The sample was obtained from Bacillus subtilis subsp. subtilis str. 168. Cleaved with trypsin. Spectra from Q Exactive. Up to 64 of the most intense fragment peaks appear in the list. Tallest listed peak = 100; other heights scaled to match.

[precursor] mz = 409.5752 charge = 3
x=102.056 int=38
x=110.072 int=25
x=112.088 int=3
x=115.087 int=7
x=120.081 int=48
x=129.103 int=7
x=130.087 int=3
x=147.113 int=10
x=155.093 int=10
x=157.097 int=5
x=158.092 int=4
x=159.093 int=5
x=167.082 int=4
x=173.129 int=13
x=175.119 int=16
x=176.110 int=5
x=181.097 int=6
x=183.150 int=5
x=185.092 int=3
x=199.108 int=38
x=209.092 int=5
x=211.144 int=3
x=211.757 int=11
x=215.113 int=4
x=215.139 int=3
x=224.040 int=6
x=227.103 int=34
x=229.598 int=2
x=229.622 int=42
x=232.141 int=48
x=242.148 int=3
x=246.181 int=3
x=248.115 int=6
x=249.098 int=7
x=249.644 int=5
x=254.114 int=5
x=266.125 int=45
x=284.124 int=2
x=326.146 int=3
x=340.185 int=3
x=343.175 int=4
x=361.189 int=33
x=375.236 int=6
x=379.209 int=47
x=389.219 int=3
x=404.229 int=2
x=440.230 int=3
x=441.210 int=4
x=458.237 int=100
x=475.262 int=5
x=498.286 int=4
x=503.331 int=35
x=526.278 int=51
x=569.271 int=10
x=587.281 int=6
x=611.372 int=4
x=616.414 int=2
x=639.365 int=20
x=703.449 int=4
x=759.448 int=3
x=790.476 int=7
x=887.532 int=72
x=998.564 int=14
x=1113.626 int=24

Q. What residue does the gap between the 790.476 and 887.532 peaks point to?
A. The gap equals 97.056 and corresponds to proline (P), which has a residue mass of 97.053.

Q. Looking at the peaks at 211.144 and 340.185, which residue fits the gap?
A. Observed 129.041, residue mass 129.043, matched to glutamate (E).

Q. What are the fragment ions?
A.
mz,ion
147.113,y1 +K
503.331,y4 +SLR
616.414,y5 +I
703.449,y6 +S
790.476,y7 +S
887.532,y8 +P
1113.626,y10 +PE
211.144,b2 +LP
340.185,b3 +E
129.103,y1-H2O
130.087,y1-NH3
998.564,y9-H2O
183.150,a2
102.056,E immonium
112.088,R-NH3 immonium

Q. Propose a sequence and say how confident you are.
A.
#1 LPEPSSISLRK	near certain, 99%

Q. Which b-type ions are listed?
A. b2 and b3.

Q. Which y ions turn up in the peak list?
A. y1, y4, y5, y6, y7, y8 and y10.

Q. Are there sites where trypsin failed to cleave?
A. 1 (after R10).